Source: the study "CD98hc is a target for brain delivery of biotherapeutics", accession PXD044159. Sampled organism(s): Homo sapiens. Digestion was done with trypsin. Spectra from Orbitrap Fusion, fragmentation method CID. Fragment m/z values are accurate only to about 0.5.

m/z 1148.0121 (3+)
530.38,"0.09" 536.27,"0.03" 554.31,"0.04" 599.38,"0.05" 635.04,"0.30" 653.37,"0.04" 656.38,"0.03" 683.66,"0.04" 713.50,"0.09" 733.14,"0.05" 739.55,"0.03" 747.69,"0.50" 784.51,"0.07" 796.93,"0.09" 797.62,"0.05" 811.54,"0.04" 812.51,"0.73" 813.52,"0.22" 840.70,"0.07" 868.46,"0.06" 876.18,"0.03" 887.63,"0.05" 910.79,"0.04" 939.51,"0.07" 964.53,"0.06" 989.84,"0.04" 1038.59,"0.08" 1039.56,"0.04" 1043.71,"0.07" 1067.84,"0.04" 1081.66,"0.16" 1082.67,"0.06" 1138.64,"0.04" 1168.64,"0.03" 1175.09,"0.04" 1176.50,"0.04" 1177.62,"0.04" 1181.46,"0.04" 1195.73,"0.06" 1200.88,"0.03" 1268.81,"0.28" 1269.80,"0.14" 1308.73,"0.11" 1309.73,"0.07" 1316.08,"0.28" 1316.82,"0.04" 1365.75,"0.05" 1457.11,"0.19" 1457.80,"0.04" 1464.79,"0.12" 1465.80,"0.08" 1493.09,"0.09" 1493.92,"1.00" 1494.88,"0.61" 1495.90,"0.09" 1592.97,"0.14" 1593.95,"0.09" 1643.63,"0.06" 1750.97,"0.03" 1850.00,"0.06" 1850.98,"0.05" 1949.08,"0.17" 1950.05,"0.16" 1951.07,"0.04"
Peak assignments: 530.38 = y3; 599.38 = b5; 635.04 = y9++; 656.38 = b6; 713.50 = b7; 733.14 = b16++; 747.69 = y11++; 784.51 = a8; 796.93 = y12++; 812.51 = b8; 813.52 = b8 isotope; 840.70 = b19++; 876.18 = b20++; 887.63 = y4; 964.53 = b10-H2O; 989.84 = y17++; 1043.71 = y6; 1067.84 = y19++; 1081.66 = b11; 1082.67 = b11 isotope; 1138.64 = b12; 1181.46 = y22++; 1195.73 = b13; 1268.81 = y9; 1269.80 = y9 isotope; 1308.73 = b14; 1309.73 = b14 isotope; 1316.08 = y25++; 1365.75 = b15; 1457.11 = b30++; 1464.79 = b16; 1465.80 = b16 isotope; 1493.92 = y11; 1494.88 = y11 isotope; 1592.97 = y12; 1593.95 = y12 isotope; 1750.97 = b20; 1850.00 = b21; 1850.98 = b21 isotope; 1949.08 = b22; 1950.05 = b22 isotope
Sequences that fit:
  [TMT6plex]-AGAGLGGVP[Oxidation]GVGGLGVSAGAVVPQPGAGVK[TMT6plex]PGK[TMT6plex] | 70%
  none of these | 30%